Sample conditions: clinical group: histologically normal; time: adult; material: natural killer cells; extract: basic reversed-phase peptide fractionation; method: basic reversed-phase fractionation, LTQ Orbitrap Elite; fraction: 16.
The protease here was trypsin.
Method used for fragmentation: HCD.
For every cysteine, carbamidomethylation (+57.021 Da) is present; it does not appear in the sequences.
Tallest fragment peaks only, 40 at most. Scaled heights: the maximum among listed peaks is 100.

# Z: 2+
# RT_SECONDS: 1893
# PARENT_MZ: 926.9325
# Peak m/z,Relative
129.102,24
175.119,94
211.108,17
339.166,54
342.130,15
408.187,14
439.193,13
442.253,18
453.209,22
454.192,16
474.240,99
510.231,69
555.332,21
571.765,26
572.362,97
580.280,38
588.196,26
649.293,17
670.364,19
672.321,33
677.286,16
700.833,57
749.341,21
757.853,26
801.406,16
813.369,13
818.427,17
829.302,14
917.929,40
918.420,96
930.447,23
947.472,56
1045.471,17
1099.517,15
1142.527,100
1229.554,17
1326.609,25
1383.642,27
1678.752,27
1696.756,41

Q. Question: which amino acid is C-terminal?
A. R, that is, arginine.

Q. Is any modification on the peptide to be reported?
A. Yes. What should be reported: cyclisation to pyroglutamate on the N-terminus.

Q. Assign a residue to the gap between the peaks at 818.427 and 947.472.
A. Difference 129.045, in line with glutamate (E) (residue mass 129.043).

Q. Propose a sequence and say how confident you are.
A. [Gln->pyro-Glu]-QVQNGPSPDEMDIQRR
Match confidence: confident
Alternative assignments: n/a

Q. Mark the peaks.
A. y1 = 175.119 | y4 = 572.362 | y6 = 818.427 | y7 = 947.472 | y9++ = 580.280 | y11++ = 672.321 | y12++ = 700.833 | y13++ = 757.853 | b2 = 211.108 | b3 = 339.166 | b4 = 453.209 | b5 = 510.231 | b15 = 1678.752 | y3-NH3 = 442.253 | y4-NH3 = 555.332 | y5-NH3 = 670.364 | y6-NH3 = 801.406 | y7-NH3 = 930.447 | y8-NH3 = 1045.471 | y9-NH3 = 1142.527 | y9-NH3++ = 571.765 | y10-NH3 = 1229.554 | y11-NH3 = 1326.609 | y12-NH3 = 1383.642 | y13-NH3++ = 749.341 | y14-NH3++ = 813.369 | b7-NH3 = 677.286 | p-H2O++ = 917.929 | p-NH3++ = 918.420 | PDE internal = 342.130 | PDEMD internal = 588.196

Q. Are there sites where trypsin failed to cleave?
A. Total missed: 1 (after R15).

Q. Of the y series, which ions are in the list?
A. y1, y4, y6, y7, y9, y11, y12 and y13.